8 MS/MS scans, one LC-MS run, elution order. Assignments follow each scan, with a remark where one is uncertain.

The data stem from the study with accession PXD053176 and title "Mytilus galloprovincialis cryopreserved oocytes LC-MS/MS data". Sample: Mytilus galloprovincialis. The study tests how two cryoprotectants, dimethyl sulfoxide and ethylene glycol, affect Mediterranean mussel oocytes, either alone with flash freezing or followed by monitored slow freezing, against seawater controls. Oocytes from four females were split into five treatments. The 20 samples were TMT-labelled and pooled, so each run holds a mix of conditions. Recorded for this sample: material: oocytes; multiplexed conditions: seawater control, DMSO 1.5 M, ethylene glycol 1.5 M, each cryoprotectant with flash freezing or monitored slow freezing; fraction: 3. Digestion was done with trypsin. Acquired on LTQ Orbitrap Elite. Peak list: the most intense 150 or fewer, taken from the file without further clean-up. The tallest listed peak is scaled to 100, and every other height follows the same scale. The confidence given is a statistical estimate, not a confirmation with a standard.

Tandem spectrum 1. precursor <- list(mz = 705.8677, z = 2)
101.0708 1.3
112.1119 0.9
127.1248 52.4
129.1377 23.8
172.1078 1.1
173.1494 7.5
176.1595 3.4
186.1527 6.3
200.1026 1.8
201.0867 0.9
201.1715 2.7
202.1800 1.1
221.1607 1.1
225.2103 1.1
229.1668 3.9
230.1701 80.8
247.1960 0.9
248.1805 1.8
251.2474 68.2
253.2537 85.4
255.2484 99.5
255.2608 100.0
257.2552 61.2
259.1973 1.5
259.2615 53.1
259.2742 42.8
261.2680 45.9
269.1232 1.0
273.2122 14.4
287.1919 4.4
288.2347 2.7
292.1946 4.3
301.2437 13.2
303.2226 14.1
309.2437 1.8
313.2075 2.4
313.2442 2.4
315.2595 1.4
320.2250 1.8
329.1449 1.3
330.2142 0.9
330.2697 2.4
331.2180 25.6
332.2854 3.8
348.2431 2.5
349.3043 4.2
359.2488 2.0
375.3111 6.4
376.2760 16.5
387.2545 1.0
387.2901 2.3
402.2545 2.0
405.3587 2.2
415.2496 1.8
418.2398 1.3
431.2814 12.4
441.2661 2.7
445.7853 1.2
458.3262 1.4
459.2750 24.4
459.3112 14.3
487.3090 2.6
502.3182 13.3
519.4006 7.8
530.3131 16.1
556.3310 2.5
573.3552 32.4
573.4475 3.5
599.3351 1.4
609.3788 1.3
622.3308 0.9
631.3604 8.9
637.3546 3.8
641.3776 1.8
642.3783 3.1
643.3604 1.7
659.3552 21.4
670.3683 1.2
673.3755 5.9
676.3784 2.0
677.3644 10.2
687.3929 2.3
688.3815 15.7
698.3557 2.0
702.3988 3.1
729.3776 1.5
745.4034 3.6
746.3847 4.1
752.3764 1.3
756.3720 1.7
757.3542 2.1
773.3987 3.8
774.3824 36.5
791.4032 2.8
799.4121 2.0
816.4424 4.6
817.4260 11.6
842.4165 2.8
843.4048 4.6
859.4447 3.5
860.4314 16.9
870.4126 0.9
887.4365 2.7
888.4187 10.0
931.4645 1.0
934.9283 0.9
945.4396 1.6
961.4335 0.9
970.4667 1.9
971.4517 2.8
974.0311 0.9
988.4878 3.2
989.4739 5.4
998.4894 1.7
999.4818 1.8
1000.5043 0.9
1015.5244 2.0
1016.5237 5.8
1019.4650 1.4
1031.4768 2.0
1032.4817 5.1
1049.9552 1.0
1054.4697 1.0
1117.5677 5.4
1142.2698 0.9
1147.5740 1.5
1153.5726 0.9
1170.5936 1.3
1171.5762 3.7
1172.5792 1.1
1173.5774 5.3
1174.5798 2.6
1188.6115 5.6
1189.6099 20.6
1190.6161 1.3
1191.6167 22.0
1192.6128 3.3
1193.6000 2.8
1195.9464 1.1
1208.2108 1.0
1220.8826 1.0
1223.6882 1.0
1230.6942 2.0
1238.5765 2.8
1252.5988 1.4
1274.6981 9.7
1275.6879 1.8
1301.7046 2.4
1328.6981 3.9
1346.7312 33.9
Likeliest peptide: [TMT6plex]-TQAEN[Deamidated]NM[Oxidation]K[TMT6plex]
Match probability: 99%
Assigned peaks: [(101.0708, "imm. Q"), (127.1248, "reporter ion"), (129.1377, "reporter ion"), (230.1701, "whole tag"), (303.2226, "a1"), (331.2180, "b1"), (359.2488, "y1-NH3"), (376.2760, "y1"), (431.2814, "a2"), (441.2661, "b2-H2O"), (459.2750, "b2"), (459.3112, "y2-CH4SO"), (502.3182, "a3"), (530.3131, "b3"), (573.3552, "y3-CH4SO"), (631.3604, "a4"), (637.3546, "y3"), (659.3552, "b4"), (688.3815, "y4-CH4SO"), (746.3847, "a5"), (752.3764, "y4"), (756.3720, "b5-H2O"), (757.3542, "b5-NH3"), (774.3824, "b5"), (817.4260, "y5-CH4SO"), (860.4314, "a6"), (870.4126, "b6-H2O"), (888.4187, "b6"), (1016.5237, "y7-CH4SO")]

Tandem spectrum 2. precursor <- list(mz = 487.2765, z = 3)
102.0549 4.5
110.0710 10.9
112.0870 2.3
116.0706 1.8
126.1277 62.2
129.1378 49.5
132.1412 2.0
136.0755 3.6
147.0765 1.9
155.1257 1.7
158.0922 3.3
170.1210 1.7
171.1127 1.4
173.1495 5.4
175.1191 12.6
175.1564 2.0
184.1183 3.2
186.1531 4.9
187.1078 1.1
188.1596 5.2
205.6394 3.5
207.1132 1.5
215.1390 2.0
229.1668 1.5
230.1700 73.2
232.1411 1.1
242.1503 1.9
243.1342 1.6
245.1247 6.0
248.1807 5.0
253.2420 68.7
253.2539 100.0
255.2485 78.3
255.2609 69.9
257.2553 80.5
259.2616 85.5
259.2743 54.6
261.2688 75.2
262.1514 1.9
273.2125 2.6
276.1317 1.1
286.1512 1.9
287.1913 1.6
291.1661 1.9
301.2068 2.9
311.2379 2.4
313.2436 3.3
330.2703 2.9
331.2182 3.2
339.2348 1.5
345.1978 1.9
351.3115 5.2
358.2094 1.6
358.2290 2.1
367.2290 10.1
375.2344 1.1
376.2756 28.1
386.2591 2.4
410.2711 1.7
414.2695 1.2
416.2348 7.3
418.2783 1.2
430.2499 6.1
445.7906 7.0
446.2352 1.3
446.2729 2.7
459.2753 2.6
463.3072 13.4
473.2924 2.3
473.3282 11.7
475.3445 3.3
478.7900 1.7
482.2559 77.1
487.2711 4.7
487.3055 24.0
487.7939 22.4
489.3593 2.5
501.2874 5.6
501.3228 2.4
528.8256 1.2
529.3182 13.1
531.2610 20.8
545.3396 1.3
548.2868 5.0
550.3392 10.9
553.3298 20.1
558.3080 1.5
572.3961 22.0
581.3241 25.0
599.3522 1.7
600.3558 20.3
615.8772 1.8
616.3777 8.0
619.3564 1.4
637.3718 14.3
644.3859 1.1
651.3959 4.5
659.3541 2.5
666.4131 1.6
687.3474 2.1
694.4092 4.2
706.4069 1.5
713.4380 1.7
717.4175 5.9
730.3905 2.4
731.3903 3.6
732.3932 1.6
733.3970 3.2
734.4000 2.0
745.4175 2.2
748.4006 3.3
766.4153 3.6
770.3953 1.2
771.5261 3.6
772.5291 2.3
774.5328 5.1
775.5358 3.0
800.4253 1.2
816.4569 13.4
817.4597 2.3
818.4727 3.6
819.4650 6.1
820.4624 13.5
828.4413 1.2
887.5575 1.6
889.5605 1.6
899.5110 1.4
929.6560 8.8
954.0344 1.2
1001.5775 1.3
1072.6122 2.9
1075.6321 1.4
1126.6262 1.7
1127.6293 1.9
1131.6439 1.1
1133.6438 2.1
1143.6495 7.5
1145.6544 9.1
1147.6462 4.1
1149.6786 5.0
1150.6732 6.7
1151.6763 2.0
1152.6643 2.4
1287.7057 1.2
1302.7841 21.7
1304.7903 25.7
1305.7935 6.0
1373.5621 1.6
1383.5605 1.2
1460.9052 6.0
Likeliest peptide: [TMT6plex]-HN[Deamidated]VLESSSK[TMT6plex]
Match probability: 99%
Assigned peaks: [(102.0549, "imm. E"), (110.0710, "imm. H"), (126.1277, "reporter ion"), (129.1378, "reporter ion"), (184.1183, "b1^2+"), (230.1700, "whole tag"), (291.1661, "b3^2+"), (339.2348, "a1"), (367.2290, "b1"), (376.2756, "y1"), (463.3072, "y2"), (482.2559, "b2"), (550.3392, "y3"), (553.3298, "a3"), (581.3241, "b3"), (619.3564, "y4-H2O"), (637.3718, "y4"), (666.4131, "a4"), (694.4092, "b4"), (748.4006, "y5-H2O"), (766.4153, "y5")]

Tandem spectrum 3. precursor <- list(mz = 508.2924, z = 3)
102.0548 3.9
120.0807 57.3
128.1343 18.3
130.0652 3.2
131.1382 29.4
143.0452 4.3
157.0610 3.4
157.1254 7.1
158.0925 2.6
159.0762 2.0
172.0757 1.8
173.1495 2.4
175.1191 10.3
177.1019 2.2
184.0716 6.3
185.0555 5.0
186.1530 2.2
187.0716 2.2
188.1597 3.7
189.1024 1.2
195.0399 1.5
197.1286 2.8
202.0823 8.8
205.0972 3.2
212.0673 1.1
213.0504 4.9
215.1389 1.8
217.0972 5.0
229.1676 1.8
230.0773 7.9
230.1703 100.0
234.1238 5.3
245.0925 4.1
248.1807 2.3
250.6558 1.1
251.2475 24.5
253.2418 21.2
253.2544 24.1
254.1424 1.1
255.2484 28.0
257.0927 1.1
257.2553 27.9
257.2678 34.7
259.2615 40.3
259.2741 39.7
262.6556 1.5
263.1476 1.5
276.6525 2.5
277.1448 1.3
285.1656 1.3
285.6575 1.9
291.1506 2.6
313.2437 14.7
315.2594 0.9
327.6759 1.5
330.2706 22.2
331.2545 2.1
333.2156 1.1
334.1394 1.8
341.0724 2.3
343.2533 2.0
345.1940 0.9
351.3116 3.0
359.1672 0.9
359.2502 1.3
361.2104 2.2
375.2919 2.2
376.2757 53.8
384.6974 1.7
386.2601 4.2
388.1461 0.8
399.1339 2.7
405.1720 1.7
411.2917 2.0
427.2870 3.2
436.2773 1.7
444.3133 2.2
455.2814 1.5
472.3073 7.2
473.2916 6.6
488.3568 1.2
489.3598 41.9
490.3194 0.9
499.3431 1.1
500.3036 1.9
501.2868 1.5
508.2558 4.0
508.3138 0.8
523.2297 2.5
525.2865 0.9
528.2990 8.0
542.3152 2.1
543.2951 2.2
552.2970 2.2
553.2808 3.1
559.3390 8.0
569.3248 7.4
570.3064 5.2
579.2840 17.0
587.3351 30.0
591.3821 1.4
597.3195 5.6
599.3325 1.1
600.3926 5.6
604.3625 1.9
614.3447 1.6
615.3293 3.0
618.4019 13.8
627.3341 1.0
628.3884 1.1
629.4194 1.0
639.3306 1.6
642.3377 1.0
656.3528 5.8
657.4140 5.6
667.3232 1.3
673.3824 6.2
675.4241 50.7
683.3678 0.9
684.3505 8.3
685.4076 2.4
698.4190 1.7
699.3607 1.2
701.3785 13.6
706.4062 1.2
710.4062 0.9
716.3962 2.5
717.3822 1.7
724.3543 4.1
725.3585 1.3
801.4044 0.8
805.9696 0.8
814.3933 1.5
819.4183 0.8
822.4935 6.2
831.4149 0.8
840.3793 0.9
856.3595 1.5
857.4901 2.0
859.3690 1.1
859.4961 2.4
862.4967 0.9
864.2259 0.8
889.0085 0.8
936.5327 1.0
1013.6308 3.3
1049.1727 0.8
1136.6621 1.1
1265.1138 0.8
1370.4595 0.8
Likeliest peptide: NDK[TMT6plex]NFGELK[TMT6plex]
Match probability: 99%
Assigned peaks: [(102.0548, "imm. E"), (120.0807, "imm. F"), (128.1343, "reporter ion"), (131.1382, "reporter ion"), (202.0823, "a2"), (212.0673, "b2-H2O"), (213.0504, "b2-NH3"), (230.0773, "b2"), (230.1703, "whole tag"), (285.1656, "b3-H2O^2+"), (285.6575, "b3-NH3^2+"), (334.1394, "int(FGE)"), (359.2502, "y1-NH3"), (376.2757, "y1"), (489.3598, "y2"), (559.3390, "a3"), (569.3248, "b3-H2O"), (570.3064, "b3-NH3"), (587.3351, "b3"), (600.3926, "y3-H2O"), (618.4019, "y3"), (657.4140, "y4-H2O"), (673.3824, "a4"), (675.4241, "y4"), (683.3678, "b4-H2O"), (684.3505, "b4-NH3"), (701.3785, "b4"), (822.4935, "y5"), (831.4149, "b5-NH3"), (936.5327, "y6")]

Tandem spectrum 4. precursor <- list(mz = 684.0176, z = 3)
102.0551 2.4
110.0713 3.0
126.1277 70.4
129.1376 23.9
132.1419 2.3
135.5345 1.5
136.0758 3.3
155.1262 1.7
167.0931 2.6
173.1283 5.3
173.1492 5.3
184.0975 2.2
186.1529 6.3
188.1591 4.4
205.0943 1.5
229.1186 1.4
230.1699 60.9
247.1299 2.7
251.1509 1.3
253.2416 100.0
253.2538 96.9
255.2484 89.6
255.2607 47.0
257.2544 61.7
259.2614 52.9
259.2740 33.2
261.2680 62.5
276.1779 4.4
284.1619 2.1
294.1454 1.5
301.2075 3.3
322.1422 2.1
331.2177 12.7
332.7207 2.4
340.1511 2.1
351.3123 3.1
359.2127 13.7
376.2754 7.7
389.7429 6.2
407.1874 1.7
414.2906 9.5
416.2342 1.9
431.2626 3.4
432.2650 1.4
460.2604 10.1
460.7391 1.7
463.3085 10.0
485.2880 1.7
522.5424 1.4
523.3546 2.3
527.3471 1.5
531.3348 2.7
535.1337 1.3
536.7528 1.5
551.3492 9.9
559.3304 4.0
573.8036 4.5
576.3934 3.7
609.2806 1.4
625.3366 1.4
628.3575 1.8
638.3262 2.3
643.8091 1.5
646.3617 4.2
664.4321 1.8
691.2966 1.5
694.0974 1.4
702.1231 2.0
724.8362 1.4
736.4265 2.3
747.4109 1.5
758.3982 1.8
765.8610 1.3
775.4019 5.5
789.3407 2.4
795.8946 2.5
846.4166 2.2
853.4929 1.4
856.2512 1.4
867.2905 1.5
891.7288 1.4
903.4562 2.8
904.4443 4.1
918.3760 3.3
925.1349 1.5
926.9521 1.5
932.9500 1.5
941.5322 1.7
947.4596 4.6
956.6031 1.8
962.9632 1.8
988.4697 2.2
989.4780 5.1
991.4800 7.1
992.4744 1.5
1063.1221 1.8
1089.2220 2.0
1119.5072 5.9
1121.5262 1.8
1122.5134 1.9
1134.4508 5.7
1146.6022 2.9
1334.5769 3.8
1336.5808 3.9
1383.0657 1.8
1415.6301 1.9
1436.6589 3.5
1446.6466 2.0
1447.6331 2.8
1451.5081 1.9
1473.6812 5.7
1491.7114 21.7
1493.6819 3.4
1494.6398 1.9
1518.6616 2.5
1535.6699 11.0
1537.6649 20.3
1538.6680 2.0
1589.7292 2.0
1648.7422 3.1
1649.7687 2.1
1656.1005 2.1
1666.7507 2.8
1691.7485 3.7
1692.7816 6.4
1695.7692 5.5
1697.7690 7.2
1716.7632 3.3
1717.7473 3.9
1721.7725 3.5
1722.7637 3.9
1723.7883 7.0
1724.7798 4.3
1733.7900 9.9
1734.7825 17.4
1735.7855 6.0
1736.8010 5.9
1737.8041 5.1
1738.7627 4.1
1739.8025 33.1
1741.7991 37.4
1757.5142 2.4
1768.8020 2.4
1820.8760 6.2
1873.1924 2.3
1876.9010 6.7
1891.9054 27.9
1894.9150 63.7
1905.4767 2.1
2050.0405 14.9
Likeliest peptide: none found

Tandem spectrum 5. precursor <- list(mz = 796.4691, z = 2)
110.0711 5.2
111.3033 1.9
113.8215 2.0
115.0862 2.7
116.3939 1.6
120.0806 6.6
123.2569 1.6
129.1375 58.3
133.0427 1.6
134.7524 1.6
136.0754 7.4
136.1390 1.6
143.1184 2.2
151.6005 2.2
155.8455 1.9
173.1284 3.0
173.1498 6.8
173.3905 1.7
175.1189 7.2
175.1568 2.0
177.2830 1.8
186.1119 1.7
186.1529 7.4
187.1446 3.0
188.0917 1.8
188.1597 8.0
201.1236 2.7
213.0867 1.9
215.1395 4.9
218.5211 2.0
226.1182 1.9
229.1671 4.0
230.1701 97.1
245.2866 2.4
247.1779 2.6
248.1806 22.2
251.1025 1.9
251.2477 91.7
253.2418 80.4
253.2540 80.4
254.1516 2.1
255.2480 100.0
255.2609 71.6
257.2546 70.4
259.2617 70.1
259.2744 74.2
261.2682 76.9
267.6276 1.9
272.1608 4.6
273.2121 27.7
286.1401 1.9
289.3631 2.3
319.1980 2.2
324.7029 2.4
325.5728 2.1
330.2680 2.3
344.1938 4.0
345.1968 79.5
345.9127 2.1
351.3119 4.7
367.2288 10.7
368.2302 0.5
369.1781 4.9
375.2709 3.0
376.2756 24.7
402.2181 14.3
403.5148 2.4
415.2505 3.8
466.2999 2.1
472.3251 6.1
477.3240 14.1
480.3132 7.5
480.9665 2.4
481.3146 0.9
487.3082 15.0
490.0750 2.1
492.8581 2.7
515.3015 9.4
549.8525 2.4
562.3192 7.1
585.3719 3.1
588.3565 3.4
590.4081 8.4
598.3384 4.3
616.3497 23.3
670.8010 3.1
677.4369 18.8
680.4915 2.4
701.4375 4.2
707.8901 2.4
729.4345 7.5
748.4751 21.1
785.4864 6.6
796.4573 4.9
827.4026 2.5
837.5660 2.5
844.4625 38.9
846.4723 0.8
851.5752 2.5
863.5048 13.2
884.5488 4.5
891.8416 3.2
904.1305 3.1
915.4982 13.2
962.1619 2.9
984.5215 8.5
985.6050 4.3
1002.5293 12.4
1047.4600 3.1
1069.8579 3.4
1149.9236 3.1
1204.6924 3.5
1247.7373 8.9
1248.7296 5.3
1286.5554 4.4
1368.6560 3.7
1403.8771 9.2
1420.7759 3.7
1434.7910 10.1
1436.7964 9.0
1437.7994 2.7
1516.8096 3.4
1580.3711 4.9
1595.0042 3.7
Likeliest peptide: [TMT6plex]-N[Deamidated]GITIDASITK[TMT6plex]
Match probability: 50%
Close rivals: [TMT6plex]-N[Deamidated]GITIDASLTK[TMT6plex] [50%]
These differ only by I and L, which have the same mass.
Assigned peaks (best match): [(129.1375, "reporter ion"), (230.1701, "whole tag"), (254.1516, "int(GIT-H2O)"), (272.1608, "int(GIT)"), (345.1968, "b1"), (376.2756, "y1"), (402.2181, "b2"), (477.3240, "y2"), (487.3082, "a3"), (515.3015, "b3"), (588.3565, "a4"), (590.4081, "y3"), (598.3384, "b4-H2O"), (616.3497, "b4"), (677.4369, "y4"), (701.4375, "a5"), (729.4345, "b5"), (748.4751, "y5"), (844.4625, "b6"), (846.4723, "y6-NH3"), (863.5048, "y6"), (915.4982, "b7"), (984.5215, "b8-H2O"), (1002.5293, "b8"), (1247.7373, "y10")]

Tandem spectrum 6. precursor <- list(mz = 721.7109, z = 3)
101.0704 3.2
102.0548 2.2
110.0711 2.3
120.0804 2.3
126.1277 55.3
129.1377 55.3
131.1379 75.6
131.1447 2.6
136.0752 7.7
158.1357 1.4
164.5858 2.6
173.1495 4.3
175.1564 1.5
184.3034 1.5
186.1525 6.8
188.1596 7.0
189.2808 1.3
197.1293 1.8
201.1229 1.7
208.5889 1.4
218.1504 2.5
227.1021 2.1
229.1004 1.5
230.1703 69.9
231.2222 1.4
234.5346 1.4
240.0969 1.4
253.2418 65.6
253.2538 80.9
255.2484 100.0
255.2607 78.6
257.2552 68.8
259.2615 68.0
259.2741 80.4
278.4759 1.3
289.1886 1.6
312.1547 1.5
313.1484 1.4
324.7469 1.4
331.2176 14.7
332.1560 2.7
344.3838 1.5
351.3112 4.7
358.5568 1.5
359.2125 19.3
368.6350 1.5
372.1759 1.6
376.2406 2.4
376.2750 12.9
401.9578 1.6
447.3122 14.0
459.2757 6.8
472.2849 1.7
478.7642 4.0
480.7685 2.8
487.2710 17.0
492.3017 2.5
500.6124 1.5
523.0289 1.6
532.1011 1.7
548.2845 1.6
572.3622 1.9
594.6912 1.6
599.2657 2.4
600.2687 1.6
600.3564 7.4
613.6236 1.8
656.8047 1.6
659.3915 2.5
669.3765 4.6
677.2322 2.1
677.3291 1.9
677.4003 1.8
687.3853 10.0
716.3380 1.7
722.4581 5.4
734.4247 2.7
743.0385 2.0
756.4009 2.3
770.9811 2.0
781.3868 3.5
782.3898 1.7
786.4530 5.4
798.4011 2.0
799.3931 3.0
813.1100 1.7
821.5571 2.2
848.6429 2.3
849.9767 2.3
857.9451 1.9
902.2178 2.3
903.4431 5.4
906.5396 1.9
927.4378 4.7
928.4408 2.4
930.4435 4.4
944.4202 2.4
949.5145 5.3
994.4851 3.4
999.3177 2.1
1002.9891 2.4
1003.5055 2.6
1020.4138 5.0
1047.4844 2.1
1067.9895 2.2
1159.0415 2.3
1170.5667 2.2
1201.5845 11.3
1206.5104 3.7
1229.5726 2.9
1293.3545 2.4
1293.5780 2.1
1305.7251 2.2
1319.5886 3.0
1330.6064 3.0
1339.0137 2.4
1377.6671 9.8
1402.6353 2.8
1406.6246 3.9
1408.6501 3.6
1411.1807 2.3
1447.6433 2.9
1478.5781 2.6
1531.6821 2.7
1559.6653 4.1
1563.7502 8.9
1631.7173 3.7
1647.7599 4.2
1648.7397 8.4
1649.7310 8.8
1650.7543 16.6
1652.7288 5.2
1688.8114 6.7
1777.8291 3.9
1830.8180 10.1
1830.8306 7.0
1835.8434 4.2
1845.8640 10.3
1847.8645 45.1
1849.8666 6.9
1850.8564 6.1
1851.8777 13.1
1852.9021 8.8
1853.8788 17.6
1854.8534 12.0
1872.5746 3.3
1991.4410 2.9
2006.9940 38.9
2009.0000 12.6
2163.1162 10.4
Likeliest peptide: [TMT6plex]-EQLSVYEELSGTEAK[TMT6plex] + a sodium ion in place of a proton (+21.982 Da) (site open)
Match probability: 40%
Assigned peaks: [(101.0704, "imm. Q"), (102.0548, "imm. E"), (126.1277, "reporter ion"), (129.1377, "reporter ion"), (131.1379, "reporter ion"), (131.1447, "reporter ion"), (136.0752, "imm. Y"), (230.1703, "whole tag"), (331.2176, "a1"), (359.2125, "b1"), (376.2750, "y1"), (447.3122, "y2"), (459.2757, "a2"), (487.2710, "b2"), (572.3622, "a3"), (600.3564, "b3"), (659.3915, "y4-H2O"), (669.3765, "b4-H2O"), (677.4003, "y4"), (687.3853, "b4"), (734.4247, "y5"), (786.4530, "b5"), (949.5145, "b6"), (1201.5845, "a8"), (1229.5726, "b8"), (1377.6671, "y10"), (2163.1162, "prec")]

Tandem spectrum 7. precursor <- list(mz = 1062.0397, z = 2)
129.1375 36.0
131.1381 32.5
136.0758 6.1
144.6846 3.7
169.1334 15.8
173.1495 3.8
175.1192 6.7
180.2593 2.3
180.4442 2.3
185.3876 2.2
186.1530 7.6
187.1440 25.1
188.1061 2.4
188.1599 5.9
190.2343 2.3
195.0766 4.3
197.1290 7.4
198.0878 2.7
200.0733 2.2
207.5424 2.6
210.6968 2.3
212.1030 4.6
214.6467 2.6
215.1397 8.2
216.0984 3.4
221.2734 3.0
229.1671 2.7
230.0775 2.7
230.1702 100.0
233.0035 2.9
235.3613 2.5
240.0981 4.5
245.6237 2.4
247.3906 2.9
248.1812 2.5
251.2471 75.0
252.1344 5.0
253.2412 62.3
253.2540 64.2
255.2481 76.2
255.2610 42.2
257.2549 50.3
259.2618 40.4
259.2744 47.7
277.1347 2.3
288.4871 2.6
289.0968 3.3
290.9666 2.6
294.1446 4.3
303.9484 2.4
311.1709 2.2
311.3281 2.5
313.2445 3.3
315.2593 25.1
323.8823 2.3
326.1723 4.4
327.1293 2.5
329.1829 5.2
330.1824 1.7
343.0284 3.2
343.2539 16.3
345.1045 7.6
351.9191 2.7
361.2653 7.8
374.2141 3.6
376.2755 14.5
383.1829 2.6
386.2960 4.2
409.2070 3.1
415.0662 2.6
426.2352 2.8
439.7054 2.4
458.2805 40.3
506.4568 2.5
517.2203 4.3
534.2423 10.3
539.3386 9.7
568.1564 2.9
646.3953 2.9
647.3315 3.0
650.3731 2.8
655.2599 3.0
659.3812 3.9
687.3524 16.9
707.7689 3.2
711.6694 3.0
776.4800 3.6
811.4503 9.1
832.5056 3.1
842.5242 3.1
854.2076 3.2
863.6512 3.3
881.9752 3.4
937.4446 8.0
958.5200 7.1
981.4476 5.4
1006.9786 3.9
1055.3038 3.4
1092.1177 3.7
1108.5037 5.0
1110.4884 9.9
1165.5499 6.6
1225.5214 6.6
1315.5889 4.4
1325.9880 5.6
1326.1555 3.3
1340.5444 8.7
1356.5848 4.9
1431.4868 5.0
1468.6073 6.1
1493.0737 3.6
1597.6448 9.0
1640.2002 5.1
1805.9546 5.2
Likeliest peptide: [TMT6plex]-LN[Deamidated]NDYSVEFGSQYK[TMT6plex]
Match probability: 75%
Assigned peaks: [(129.1375, "reporter ion"), (131.1381, "reporter ion"), (136.0758, "imm. Y"), (230.1702, "whole tag"), (315.2593, "a1"), (343.2539, "b1"), (376.2755, "y1"), (458.2805, "b2"), (539.3386, "y2"), (650.3731, "y3-NH3"), (687.3524, "b4"), (811.4503, "y5"), (937.4446, "b6"), (958.5200, "y6"), (1165.5499, "b8")]

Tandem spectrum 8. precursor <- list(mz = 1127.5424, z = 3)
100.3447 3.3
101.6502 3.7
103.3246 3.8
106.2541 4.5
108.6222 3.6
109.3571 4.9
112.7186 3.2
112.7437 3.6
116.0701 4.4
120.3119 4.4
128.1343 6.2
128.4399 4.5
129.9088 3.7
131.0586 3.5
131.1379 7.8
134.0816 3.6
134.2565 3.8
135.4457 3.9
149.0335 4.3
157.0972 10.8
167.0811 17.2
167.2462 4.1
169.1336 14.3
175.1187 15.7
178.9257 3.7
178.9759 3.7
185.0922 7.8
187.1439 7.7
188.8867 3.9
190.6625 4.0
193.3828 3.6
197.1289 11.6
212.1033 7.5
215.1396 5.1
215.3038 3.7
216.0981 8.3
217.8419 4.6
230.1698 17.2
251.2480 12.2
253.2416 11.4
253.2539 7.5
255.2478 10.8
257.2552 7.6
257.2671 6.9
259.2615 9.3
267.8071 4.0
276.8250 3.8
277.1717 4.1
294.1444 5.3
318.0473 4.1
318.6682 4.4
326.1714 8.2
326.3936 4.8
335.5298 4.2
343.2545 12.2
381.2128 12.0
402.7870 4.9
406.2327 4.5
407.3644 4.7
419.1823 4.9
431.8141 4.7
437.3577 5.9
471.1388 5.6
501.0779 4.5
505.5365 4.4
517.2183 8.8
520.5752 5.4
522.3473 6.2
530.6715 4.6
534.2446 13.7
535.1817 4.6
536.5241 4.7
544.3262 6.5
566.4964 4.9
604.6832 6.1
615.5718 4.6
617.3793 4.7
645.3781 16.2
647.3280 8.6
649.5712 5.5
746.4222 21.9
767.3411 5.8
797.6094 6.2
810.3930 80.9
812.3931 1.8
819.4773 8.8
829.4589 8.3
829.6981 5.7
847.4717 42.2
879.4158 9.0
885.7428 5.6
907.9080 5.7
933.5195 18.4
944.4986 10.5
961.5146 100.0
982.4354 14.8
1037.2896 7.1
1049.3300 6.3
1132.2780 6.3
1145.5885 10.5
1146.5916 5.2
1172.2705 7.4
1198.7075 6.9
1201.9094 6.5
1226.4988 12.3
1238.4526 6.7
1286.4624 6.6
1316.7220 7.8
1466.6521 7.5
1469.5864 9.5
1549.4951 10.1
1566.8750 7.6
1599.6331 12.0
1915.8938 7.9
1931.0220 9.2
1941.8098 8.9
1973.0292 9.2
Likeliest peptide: [TMT6plex]-LSGGTTTNPSLTINPVEQDDEGN[Deamidated]YIC[Carbamidomethyl]QAR
Match probability: 99%
Assigned peaks: [(128.1343, "reporter ion"), (131.1379, "reporter ion"), (157.0972, "int(PS-CO)"), (167.0811, "int(PS-H2O)"), (169.1336, "int(PV-CO)"), (175.1187, "y1"), (185.0922, "int(PS)"), (187.1439, "int(LT-CO)"), (197.1289, "int(PV)"), (212.1033, "int(NP)"), (215.1396, "int(LT)"), (216.0981, "int(TN)"), (230.1698, "whole tag"), (326.1714, "int(PVE)"), (343.2545, "b1"), (517.2183, "y4-NH3"), (534.2446, "y4"), (544.3262, "b4"), (617.3793, "a5"), (645.3781, "b5"), (647.3280, "y5"), (746.4222, "b6"), (810.3930, "y6"), (819.4773, "a7"), (829.4589, "b7-H2O"), (847.4717, "b7"), (933.5195, "a8"), (944.4986, "b8-NH3"), (961.5146, "b8"), (982.4354, "y8"), (1145.5885, "b10"), (1146.5916, "b10 iso1"), (1226.4988, "y10"), (1469.5864, "y12")]